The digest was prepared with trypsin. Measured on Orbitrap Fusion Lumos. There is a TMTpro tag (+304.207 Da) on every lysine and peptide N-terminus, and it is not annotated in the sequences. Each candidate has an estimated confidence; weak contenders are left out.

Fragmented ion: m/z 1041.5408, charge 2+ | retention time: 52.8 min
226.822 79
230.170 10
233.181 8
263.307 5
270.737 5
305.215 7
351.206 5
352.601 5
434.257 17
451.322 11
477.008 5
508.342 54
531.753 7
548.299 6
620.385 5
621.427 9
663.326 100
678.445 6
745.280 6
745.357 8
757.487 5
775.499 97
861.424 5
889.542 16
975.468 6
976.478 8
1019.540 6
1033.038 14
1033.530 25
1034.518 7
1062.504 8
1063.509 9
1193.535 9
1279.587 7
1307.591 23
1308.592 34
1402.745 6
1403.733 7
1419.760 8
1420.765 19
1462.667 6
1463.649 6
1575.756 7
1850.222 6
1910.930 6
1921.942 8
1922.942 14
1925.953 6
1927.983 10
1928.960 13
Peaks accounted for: {"305.215": "whole tag", "434.257": "b1", "451.322": "y1", "508.342": "y2", "548.299": "b2", "621.427": "y3", "663.326": "b3", "678.445": "y4", "775.499": "y5", "861.424": "b5", "889.542": "y6", "975.468": "b6", "976.478": "b6+i", "1033.038": "parent-NH3^2", "1062.504": "b7", "1063.509": "b7+i", "1193.535": "b8", "1279.587": "a9", "1307.591": "b9", "1308.592": "b9+i", "1402.745": "y11-NH3", "1419.760": "y11"}
Top hit: ENDPTNSMNPGIGK
Reliability: 0.99
Lower-ranked matches: none
Formula: C75[13C]14H146N20[15N]4O30S
Precursor error: -1.8 ppm
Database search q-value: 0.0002